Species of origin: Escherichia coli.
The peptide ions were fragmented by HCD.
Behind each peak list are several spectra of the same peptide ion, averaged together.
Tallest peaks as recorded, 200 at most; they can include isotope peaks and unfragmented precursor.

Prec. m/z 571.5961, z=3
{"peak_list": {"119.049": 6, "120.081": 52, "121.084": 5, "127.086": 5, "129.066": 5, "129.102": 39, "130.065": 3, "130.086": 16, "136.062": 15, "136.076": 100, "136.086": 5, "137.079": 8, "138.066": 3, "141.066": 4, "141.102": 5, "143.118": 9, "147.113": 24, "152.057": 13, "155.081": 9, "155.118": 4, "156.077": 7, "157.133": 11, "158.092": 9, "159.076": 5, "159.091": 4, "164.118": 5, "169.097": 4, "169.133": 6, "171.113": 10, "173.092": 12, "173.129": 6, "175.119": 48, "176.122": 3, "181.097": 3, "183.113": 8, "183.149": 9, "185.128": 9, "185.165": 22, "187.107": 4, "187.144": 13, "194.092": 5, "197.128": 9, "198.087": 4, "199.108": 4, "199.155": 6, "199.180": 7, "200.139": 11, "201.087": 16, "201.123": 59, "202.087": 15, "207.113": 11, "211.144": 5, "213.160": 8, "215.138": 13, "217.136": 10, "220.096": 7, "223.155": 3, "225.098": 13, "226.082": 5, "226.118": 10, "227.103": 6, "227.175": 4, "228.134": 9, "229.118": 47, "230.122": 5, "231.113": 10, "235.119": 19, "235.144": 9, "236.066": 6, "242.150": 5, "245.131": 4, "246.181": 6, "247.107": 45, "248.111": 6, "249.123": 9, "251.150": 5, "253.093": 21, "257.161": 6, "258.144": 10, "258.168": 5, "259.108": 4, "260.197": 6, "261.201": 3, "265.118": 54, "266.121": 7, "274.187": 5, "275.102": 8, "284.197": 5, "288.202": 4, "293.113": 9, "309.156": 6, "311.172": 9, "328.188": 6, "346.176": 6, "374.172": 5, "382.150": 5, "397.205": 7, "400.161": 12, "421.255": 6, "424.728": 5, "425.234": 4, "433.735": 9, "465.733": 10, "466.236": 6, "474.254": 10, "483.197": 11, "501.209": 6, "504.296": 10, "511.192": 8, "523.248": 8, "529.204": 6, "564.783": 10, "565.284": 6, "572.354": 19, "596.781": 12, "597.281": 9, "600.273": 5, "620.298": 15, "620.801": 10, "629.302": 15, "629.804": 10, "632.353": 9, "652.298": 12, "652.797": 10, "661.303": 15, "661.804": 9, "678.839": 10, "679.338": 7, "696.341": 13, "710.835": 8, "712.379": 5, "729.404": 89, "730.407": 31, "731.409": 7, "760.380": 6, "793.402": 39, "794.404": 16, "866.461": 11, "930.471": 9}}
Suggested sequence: EYVEFDHPQM(ox)FVR
Certainty: 99%
Runners-up: none found
Theoretical neutral mass: 1711.7664 Da; Matched intensity: 44%; From protein: Trimethylamine-N-oxide reductase 1 (torA, P33225); Protein positions: 619-631; Order not fixed by the main ion series: E1-Y2, P8-M10
Interpreted peaks: 175.12 (y1) | 274.19 (y2) | 421.26 (y3) | 793.40 (y6) | 397.21 (y6++) | 465.73 (y7++) | 523.25 (y8++) | 596.78 (y9++) | 661.30 (y10++) | 710.84 (y11++) | 293.11 (b2) | 158.09 (y1-NH3) | 257.16 (y2-NH3) | 504.30 (y4-CH4SO) | 632.35 (y5-CH4SO) | 729.40 (y6-CH4SO) | 866.46 (y7-CH4SO) | 433.74 (y7-CH4SO++) | 564.78 (y9-CH4SO++) | 629.30 (y10-CH4SO++) | 652.30 (y10-H2O++) | 678.84 (y11-CH4SO++) | 275.10 (b2-H2O) | 374.17 (b3-H2O) | 265.12 (a2) | 400.16 (internal FDH) | 529.20 (internal EFDH) | 120.08 (immonium F) | 136.08 (immonium Y) | 121.08 (immonium F isotope) | 137.08 (immonium Y isotope) | 176.12 (y1 isotope) | 266.12 (a2 isotope) | 466.24 (y7++ isotope) | 565.28 (y9-CH4SO++ isotope) | 597.28 (y9++ isotope) | 629.80 (y10-CH4SO++ isotope) | 652.80 (y10-H2O++ isotope) | 661.80 (y10++ isotope) | 679.34 (y11-CH4SO++ isotope) | 730.41 (y6-CH4SO isotope) | 731.41 (y6-CH4SO 2nd isotope) | 794.40 (y6 isotope)